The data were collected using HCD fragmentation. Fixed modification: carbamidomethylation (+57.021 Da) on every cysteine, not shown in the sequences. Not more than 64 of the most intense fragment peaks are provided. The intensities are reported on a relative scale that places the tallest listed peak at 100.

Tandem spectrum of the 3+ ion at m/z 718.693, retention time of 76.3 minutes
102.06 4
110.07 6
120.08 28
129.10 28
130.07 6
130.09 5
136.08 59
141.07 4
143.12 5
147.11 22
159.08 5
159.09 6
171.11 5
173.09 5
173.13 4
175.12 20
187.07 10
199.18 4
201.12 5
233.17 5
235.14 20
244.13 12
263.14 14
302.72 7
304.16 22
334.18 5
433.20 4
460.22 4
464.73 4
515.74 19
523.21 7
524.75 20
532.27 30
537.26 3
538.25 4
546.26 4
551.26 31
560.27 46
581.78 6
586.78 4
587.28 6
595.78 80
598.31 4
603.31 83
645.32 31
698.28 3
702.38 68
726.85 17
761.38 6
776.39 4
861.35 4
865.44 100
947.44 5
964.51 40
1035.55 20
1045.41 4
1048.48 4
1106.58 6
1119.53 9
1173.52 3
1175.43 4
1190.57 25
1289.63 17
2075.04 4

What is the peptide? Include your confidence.
KQGHFYGETAAVYVAVEER
Match confidence: 99%
Close rivals: none

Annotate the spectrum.
* 175.12 = y1
* 304.16 = y2
* 433.20 = y3
* 532.27 = y4
* 603.31 = y5
* 702.38 = y6
* 865.44 = y7
* 964.51 = y8
* 1035.55 = y9
* 1106.58 = y10
* 598.31 = b5
* 761.38 = b6
* 947.44 = b8
* 1048.48 = b9
* 524.75 = b9 2+
* 1119.53 = b10
* 560.27 = b10 2+
* 1190.57 = b11
* 595.78 = b11 2+
* 1289.63 = b12
* 645.32 = b12 2+
* 726.85 = b13 2+
* 776.39 = b14 2+
* 515.74 = b9-H2O 2+
* 551.26 = b10-H2O 2+
* 586.78 = b11-H2O 2+
* 143.12 = int. AV-CO
* 159.08 = int. GE-CO
* 171.11 = int. AV
* 173.09 = int. TA
* 187.07 = int. GE
* 235.14 = int. VY-CO
* 244.13 = int. TAA
* 263.14 = int. VY
* 334.18 = int. AVY
* 102.06 = imm(E)
* 110.07 = imm(H)
* 120.08 = imm(F)
* 136.08 = imm(Y)

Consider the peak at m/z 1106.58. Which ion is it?
At m/z 1106.58 the ion is y10, which denotes the last 10 residues (AAVYVAVEER), charge 1+.

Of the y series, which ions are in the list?
y1, y2, y3, y4, y5, y6, y7, y8, y9 and y10.